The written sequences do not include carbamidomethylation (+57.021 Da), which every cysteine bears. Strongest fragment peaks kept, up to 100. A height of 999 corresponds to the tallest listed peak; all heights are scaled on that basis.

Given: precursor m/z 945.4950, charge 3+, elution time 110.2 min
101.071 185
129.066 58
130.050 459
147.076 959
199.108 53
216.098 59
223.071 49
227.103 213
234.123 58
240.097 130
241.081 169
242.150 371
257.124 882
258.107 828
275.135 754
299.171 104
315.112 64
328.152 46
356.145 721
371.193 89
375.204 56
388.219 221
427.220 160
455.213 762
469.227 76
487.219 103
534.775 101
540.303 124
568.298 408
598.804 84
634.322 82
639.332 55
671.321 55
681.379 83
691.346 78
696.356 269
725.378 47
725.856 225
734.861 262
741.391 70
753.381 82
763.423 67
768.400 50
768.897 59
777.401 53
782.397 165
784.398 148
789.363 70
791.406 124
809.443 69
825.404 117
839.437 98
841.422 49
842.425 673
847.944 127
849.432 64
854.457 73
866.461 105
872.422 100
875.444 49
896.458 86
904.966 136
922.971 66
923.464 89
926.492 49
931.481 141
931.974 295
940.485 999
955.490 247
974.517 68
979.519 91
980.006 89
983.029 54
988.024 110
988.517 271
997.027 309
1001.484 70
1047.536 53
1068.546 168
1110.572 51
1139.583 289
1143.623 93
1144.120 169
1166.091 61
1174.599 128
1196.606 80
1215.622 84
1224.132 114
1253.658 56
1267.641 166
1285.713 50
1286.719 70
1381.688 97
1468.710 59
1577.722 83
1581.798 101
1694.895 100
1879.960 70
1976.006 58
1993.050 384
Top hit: TNDRPSIGNLAGANSLLNALPEEVIQQ
Confidence in the match: 99%
Could also be: none in contention
Mods: none; Molecular formula: C120H200N36O43; Error: +2.2 ppm; Bond coverage: 18 of 26; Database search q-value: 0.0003; Observed mass: 2833.463 Da; Specificity: one end was not made by the enzyme; Order not fixed by the main ion series: T1-N2, D3-I7, N9-L10, P21-E23
Annotation:
* 147.076 = y1
* 275.135 = y2
* 388.219 = y3
* 842.425 = y7
* 216.098 = b2
* 784.398 = b7
* 841.422 = b8
* 1068.546 = b10
* 534.775 = b10(2+)
* 1139.583 = b11
* 1196.606 = b12
* 598.804 = b12(2+)
* 1267.641 = b13
* 634.322 = b13(2+)
* 1381.688 = b14
* 691.346 = b14(2+)
* 1468.710 = b15
* 734.861 = b15(2+)
* 1581.798 = b16
* 791.406 = b16(2+)
* 1694.895 = b17
* 847.944 = b17(2+)
* 904.966 = b18(2+)
* 1879.960 = b19
* 940.485 = b19(2+)
* 1993.050 = b20
* 997.027 = b20(2+)
* 1174.599 = b23(2+)
* 1224.132 = b24(2+)
* 129.066 = y1-H2O
* 130.050 = y1-NH3
* 257.124 = y2-H2O
* 258.107 = y2-NH3
* 371.193 = y3-NH3
* 825.404 = y7-NH3
* 469.227 = b9-H2O(2+)
* 725.856 = b15-H2O(2+)
* 782.397 = b16-H2O(2+)
* 839.437 = b17-NH3(2+)
* 896.458 = b18-NH3(2+)
* 931.481 = b19-H2O(2+)
* 931.974 = b19-NH3(2+)
* 1976.006 = b20-NH3
* 988.024 = b20-H2O(2+)
* 988.517 = b20-NH3(2+)
* 1166.091 = b23-NH3(2+)
* 1215.622 = b24-NH3(2+)
* 199.108 = int PE-CO
* 227.103 = int PE
* 242.150 = int IQ
* 299.171 = int NLA
* 356.145 = int PEE
* 455.213 = int PEEV
* 568.298 = int PEEVI
* 696.356 = int PEEVIQ
* 101.071 = immonium Q

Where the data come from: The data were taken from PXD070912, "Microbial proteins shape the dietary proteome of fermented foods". Sample conditions: material: tempeh; extract: SDS lysate, S-Trap tryptic peptides. Digested with trypsin. Fragmentation was carried out by HCD, with Orbitrap Exploris 480 as the instrument.